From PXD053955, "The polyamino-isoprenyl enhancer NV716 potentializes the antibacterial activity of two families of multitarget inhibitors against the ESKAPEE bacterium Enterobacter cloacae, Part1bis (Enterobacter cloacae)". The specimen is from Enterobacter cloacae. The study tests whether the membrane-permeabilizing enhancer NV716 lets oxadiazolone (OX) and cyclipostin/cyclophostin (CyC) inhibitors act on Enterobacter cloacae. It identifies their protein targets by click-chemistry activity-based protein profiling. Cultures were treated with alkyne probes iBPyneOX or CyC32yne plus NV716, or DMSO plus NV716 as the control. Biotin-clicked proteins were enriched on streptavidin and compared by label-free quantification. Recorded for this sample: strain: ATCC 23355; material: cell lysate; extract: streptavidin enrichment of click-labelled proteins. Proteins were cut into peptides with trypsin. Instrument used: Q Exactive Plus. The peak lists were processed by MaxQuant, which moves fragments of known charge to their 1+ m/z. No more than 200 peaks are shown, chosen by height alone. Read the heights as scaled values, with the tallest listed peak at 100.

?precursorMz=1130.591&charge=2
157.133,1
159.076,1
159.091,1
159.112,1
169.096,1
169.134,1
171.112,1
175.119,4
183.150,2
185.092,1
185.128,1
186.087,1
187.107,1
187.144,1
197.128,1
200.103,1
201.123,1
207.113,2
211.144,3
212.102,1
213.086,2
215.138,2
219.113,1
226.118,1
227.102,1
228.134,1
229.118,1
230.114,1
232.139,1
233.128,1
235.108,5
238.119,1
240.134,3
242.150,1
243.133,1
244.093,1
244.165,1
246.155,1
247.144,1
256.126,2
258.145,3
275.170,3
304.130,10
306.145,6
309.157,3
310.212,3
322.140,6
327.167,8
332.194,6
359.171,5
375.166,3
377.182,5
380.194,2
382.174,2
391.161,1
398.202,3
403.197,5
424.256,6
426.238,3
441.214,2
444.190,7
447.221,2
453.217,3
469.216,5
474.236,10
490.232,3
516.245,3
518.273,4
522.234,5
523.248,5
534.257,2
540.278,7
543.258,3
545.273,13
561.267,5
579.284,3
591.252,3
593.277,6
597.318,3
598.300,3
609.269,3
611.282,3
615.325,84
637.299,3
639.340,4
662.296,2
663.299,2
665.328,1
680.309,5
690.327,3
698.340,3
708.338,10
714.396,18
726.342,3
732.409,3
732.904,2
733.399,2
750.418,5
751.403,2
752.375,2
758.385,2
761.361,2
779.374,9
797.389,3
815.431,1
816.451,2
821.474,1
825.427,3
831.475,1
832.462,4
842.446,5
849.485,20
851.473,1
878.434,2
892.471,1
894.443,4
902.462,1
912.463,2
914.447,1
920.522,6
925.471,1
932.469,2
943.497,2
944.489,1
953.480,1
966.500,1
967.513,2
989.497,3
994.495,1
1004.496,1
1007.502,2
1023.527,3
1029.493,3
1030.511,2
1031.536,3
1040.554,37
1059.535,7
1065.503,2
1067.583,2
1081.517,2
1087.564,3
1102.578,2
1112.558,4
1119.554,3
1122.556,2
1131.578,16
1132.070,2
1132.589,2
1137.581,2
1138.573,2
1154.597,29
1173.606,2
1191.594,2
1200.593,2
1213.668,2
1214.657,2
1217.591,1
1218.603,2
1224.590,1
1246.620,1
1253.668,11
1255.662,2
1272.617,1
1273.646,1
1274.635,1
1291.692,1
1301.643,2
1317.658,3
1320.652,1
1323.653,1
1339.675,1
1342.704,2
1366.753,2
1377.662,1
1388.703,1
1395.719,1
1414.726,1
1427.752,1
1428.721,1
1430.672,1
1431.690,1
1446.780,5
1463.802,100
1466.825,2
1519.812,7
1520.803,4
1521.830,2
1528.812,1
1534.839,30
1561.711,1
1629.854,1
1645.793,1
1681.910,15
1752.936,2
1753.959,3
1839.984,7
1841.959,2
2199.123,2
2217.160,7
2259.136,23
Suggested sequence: YASVSAFAPIVNPTQVPWGQK (very strong)
PTMs: none | Neutral mass: 2259.167 Da
Ions assigned:
159.076: int AS
159.091: immonium W
159.112: int SV-CO
169.096: int AP
169.134: int VP-CO
183.150: int PI-CO
186.087: int GQ
187.107: int SV
197.128: int VP
207.113: a2+
211.144: int PI
212.102: int NP
219.113: int AF
228.134: int QV
230.114: int TQ
235.108: b2+
258.145: y2-NH3+
275.170: y2+
304.130: b3-H2O+
306.145: int SAF
309.157: int PTQ-H2O
310.212: int PIV
322.140: b3+
327.167: int PTQ
332.194: y3+
377.182: int SAFA
403.197: b4-H2O+
424.256: int PIVN
426.238: int PTQV
490.232: b5-H2O+
518.273: y4+
561.267: b6-H2O+
579.284: b6+
598.300: y5-NH3+
615.325: y5+
708.338: b7-H2O+
714.396: y6+
726.342: b7+
732.409: y13++
779.374: b8-H2O+
797.389: b8+
825.427: y7-NH3+
832.462: y15-H2O++
842.446: y7+
894.443: b9+
943.497: y8+
989.497: b10-H2O+
1007.502: b10+
1023.527: y9-NH3+
1040.554: y9+
1137.581: y10-NH3+
1154.597: y10+
1253.668: y11+
1366.753: y12+
1446.780: y13-NH3+
1463.802: y13+
1534.839: y14+
1681.910: y15+
1752.936: y16+
1839.984: y17+